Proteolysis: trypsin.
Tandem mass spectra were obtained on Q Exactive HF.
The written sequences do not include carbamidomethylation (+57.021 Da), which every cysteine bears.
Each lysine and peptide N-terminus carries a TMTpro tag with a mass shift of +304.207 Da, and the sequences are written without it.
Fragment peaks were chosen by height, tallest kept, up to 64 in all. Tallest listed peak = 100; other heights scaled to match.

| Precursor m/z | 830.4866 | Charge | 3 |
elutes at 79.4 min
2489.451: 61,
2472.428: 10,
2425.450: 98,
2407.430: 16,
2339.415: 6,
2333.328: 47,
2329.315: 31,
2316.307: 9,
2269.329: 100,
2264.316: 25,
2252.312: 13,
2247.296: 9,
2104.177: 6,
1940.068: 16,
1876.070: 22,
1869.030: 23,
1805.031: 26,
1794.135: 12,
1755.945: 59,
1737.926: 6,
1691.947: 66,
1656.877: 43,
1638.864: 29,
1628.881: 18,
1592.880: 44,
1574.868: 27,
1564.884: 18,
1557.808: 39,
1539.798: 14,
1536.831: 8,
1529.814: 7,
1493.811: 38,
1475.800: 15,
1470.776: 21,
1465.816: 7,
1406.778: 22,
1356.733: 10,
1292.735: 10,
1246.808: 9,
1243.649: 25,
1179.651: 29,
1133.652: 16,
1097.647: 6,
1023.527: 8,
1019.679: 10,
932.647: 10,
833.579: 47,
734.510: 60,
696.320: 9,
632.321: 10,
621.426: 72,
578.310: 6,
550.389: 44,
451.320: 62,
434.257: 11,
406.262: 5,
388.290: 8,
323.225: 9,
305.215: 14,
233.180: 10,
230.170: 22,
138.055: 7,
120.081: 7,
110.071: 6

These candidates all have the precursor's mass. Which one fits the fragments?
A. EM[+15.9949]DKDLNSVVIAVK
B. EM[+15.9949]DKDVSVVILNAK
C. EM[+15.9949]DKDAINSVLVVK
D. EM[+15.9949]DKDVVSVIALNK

Answer: A
Looking at matched b and y ions, we get 19 for A, 6 for B, 8 for C and 6 for D.

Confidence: 99%
Ion assignments: 305.215 -> cleaved tag, 406.262 -> a(1), 434.257 -> b(1), 451.320 -> y(1), 550.389 -> y(2), 621.426 -> y(3), 632.321 -> b(3)-CH4SO, 696.320 -> b(3), 734.510 -> y(4), 833.579 -> y(5), 932.647 -> y(6), 1019.679 -> y(7), 1179.651 -> b(5)-CH4SO, 1243.649 -> b(5), 1246.808 -> y(9), 1292.735 -> b(6)-CH4SO, 1356.733 -> b(6), 1406.778 -> b(7)-CH4SO, 1470.776 -> b(7), 1493.811 -> b(8)-CH4SO, 1529.814 -> a(8), 1539.798 -> b(8)-H2O, 1557.808 -> b(8), 1592.880 -> b(9)-CH4SO, 1628.881 -> a(9), 1638.864 -> b(9)-H2O, 1656.877 -> b(9), 1691.947 -> b(10)-CH4SO, 1737.926 -> b(10)-H2O, 1755.945 -> b(10), 1794.135 -> y(11), 1805.031 -> b(11)-CH4SO, 1869.030 -> b(11), 1876.070 -> b(12)-CH4SO, 1940.068 -> b(12), 2489.451 -> precursor